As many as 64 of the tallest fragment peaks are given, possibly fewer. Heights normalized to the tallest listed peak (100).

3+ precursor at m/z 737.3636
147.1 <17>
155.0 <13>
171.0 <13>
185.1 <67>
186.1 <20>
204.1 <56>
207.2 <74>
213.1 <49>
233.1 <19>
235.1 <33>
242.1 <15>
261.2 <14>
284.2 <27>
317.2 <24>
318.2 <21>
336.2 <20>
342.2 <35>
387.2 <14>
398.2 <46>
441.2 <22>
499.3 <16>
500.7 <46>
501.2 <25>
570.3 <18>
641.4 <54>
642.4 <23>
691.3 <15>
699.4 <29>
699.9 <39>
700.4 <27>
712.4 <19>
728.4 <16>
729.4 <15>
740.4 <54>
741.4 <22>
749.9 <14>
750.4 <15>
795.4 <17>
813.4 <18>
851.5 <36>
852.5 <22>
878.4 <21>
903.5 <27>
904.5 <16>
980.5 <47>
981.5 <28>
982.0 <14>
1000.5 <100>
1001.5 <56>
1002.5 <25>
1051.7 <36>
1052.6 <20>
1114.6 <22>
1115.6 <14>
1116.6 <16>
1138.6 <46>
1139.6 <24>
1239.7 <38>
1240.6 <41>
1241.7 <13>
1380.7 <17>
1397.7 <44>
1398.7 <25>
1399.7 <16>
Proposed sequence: LVELGAETPGENPYVAEMYK (prob. 99%)
Modified residues: none; Formula: C99H152N22O33S; Calculated monoisotopic mass: 2209.0613 Da; Precursor mass error: +3.5 ppm; Cleavages seen: 13 of 19; Order not fixed by the main ion series: L1-V2, G5-E7, P9-E11, M18-Y19
Identified fragments: {"y1": 147.1, "a2": 185.1, "b2": 213.1, "b3": 342.2, "y3": 441.2, "y8^2": 500.7, "y4": 570.3, "y5": 641.4, "y5 isotope": 642.4, "y12^2": 699.4, "b7": 712.4, "y6": 740.4, "y6 isotope": 741.4, "y13^2": 749.9, "b8-18": 795.4, "b8": 813.4, "y16^2": 878.4, "y7": 903.5, "y7 isotope": 904.5, "y8": 1000.5, "y8 isotope": 1001.5, "y9": 1114.6, "y9 isotope": 1115.6, "y12-17": 1380.7, "y12": 1397.7, "y12 isotope": 1398.7}

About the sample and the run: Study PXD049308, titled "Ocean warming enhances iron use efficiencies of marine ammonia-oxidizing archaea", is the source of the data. Sample: Nitrosopumilus maritimus SCM1. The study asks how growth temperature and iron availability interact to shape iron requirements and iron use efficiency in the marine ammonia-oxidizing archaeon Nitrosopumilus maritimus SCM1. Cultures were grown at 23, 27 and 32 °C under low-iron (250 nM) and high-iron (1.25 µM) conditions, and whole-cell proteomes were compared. Recorded for this sample: strain: SCM1; material: whole cells; medium: trace metal clean medium with 1 mM ammonia. The digesting enzyme was trypsin. Instrument | Orbitrap Fusion. The fragment scans are low resolution (about ±0.5 m/z).